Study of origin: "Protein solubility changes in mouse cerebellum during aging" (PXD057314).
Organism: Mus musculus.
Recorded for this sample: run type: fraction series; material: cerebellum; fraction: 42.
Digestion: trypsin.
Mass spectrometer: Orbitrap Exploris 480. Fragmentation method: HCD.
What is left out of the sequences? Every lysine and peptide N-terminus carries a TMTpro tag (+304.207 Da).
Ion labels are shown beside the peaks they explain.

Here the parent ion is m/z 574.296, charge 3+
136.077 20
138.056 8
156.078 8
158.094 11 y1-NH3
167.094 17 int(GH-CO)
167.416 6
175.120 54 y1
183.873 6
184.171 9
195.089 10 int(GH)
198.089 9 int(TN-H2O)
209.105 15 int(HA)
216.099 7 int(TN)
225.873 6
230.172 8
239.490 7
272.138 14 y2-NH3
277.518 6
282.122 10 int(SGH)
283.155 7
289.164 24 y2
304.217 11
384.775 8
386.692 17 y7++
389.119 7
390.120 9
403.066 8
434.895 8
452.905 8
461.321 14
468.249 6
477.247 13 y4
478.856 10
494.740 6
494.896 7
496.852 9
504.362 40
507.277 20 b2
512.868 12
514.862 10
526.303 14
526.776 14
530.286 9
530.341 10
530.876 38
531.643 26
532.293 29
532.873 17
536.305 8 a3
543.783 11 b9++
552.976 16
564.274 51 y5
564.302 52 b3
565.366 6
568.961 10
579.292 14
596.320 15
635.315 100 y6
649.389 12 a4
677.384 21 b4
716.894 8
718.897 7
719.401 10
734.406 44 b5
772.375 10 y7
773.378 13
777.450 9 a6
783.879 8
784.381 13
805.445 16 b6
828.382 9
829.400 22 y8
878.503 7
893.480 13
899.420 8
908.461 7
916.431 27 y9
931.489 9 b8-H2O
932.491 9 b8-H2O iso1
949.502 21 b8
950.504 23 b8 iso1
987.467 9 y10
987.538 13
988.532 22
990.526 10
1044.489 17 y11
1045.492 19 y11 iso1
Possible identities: {"SDGLGASGHASSTNR": "99%"}
Mods: only the fixed ones | Elemental formula: C62[13C]7H114N22[15N]2O27 | Calculated mass: 1719.8461 Da | Intensity explained: 53% | Bonds covered: 12 of 14 | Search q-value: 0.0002 | Protein match: BTB/POZ domain-containing protein 8 (Btbd8, D3YUB6) | Species: Mus musculus | Residues whose order the peaks leave open: S1-D2, S12-T13